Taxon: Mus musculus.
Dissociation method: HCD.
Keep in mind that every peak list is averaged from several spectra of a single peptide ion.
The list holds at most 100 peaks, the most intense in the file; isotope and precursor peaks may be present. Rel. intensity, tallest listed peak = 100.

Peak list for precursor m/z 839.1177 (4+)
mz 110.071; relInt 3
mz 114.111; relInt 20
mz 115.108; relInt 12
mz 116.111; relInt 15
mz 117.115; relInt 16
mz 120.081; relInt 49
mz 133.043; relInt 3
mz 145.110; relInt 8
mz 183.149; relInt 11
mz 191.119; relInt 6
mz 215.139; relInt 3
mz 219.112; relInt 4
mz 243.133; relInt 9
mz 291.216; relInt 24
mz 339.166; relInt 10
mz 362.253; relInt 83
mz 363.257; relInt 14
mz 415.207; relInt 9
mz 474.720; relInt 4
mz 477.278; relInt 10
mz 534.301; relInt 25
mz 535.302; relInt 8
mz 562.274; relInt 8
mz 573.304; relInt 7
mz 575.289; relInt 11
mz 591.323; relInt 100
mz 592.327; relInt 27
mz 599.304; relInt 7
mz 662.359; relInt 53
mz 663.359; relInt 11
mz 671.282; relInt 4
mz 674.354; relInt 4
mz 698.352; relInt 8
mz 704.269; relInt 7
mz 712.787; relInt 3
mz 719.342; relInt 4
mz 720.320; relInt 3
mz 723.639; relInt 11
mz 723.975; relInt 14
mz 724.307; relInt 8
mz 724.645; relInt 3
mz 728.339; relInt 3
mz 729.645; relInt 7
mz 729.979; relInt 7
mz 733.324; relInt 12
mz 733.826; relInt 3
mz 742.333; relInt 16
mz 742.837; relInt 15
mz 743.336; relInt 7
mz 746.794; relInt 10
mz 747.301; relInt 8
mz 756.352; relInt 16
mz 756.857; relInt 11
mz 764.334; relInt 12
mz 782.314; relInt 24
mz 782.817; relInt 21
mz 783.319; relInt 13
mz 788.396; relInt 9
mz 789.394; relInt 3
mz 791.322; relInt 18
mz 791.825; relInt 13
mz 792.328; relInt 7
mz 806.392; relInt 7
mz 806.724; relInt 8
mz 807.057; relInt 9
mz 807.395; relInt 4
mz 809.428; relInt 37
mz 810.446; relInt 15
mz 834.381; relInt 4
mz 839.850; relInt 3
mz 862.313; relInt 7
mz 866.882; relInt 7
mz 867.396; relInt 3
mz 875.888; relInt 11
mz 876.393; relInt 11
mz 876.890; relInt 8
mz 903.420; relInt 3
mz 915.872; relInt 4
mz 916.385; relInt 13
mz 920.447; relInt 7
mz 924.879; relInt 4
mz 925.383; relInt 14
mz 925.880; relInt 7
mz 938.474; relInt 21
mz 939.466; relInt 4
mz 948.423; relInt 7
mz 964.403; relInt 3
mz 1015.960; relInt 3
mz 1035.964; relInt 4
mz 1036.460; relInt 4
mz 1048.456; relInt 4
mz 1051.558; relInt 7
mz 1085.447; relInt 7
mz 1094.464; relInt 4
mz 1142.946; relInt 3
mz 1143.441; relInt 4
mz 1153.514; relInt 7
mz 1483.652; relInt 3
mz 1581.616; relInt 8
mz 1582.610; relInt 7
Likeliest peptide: [+144.1021]-SNS[+79.9663]FSDEREFSAPST[+79.9663]PTGTLEFAGGDAK[+144.1021]
How sure: 0.65
Also possible: [+144.1021]-SNS[+79.9663]FSDEREFSAPS[+79.9663]TPTGTLEFAGGDAK[+144.1021] (0.10); [+144.1021]-SNSFS[+79.9663]DEREFSAPST[+79.9663]PTGTLEFAGGDAK[+144.1021] (0.05); [+144.1021]-S[+79.9663]NSFSDEREFSAPST[+79.9663]PTGTLEFAGGDAK[+144.1021] (0.05)
Fragment annotation (top candidate): tag reporter = 114.111; tag reporter = 115.108; tag reporter = 116.111; tag reporter = 117.115; imm F = 120.081; whole tag = 145.110; int(FA-CO) = 191.119; int(TL) = 215.139; int(FA) = 219.112; int(LE) = 243.133; y(1)+ = 291.216; y(2)+ = 362.253; y(2)+ isotope = 363.257; b(3)-H3PO4+ = 415.207; y(3)+ = 477.278; y(4)+ = 534.301; y(4)+ isotope = 535.302; b(4)-H3PO4+ = 562.274; y(5)-H2O+ = 573.304; y(5)+ = 591.323; y(5)+ isotope = 592.327; int(PTGTLE) = 599.304; y(6)+ = 662.359; y(6)+ isotope = 663.359; b(12)-H3PO4++ = 742.333; b(12)-H3PO4++ isotope = 742.837; b(12)-H3PO4++ 2nd isotope = 743.336; b(11)-H2O++ = 746.794; b(11)-H2O++ isotope = 747.301; b(6)-H3PO4+ = 764.334; b(12)-H2O++ = 782.314; b(12)-H2O++ isotope = 782.817; b(12)-H2O++ 2nd isotope = 783.319; b(12)++ = 791.322; b(12)++ isotope = 791.825; b(12)++ 2nd isotope = 792.328; y(7)+ = 809.428; b(14)-H3PO4++ = 834.381; b(6)+ = 862.313; y(8)-H2O+ = 920.447; b(15)-H3PO4++ = 924.879; y(8)+ = 938.474; y(8)+ isotope = 939.466; y(9)+ = 1051.558; b(19)-H2O++ = 1142.946; b(19)-H2O++ isotope = 1143.441; b(12)-H3PO4+ = 1483.652; b(12)+ = 1581.616; b(12)+ isotope = 1582.610